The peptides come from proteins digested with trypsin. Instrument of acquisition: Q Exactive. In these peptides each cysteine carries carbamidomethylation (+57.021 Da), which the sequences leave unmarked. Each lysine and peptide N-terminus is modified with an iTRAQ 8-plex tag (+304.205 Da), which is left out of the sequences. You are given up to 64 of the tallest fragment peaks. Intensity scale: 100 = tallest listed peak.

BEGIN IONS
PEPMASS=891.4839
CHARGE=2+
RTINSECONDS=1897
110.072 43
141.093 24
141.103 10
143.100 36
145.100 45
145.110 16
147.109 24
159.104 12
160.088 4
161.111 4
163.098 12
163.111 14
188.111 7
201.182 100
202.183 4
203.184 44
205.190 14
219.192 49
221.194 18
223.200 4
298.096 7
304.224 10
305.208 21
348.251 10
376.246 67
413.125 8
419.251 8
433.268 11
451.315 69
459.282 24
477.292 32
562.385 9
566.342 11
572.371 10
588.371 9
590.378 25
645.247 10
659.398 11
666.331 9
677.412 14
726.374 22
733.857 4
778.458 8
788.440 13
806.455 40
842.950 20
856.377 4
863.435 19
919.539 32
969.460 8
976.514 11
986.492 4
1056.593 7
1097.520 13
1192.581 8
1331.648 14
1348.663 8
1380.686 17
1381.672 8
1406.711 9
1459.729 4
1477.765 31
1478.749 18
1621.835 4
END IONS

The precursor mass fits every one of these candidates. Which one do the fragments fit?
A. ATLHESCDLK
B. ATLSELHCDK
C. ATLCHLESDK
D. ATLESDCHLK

B: ATLSELHCDK. Tally of matched b and y ions: 8 for A, 16 for B, 9 for C and 10 for D.

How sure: 0.99
Peak labels: imm. H 110.07 | int(HC) 298.10 | tag ion 305.21 | a1 348.25 | b1 376.25 | int(HCD) 413.13 | y1 451.32 | b2-18 459.28 | b2 477.29 | a3 562.39 | y2 566.34 | b3-18 572.37 | b3 590.38 | b4-18 659.40 | b9(2+) 666.33 | b4 677.41 | y3 726.37 | a5 778.46 | b5-18 788.44 | b5 806.46 | y4 863.44 | b6 919.54 | y5 976.51 | b7 1056.59 | y7 1192.58 | b9 1331.65 | y9 1406.71